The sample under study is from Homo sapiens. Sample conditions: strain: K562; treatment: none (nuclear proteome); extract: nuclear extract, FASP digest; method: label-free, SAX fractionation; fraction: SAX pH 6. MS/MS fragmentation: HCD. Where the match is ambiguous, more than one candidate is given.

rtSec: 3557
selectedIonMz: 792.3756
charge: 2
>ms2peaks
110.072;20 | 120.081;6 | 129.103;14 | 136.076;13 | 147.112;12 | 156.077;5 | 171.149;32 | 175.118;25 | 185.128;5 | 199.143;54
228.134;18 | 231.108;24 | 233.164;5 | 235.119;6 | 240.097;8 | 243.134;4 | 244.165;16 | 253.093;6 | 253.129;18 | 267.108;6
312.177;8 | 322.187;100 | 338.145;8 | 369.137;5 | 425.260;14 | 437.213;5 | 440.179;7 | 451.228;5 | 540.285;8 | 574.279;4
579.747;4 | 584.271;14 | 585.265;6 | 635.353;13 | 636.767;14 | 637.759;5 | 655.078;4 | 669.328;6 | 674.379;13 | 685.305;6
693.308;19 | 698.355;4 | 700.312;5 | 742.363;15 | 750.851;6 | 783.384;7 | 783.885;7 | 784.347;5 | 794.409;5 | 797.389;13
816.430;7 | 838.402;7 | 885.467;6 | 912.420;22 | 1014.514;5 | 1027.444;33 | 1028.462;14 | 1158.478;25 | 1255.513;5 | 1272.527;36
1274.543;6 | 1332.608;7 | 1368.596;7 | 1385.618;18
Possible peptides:
1. VVINMDDQEDLHR, almost certain, 99%
PTMs: none; Elemental formula: C65H106N20O24S; Precursor error: -2.7 ppm; Intensity explained: 46%; Bond coverage: 11 of 12; Source protein: General transcription factor IIE subunit 1 (GTF2E1, P29083); Position in protein: 254-266; Measured neutral mass: 1582.737 Da; Residues whose order the peaks leave open: none
What each peak is:
110.07 imm(H)
171.15 a2
175.12 y1
199.14 b2
228.13 int. IN
312.18 y2
425.26 y3
540.29 y4
579.75 y9^2+
636.77 y10^2+
669.33 y5
693.31 y11^2+
797.39 y6
912.42 y7
1027.44 y8
1158.48 y9
1255.51 y10-NH3
1272.53 y10
1368.60 y11-NH3
1385.62 y11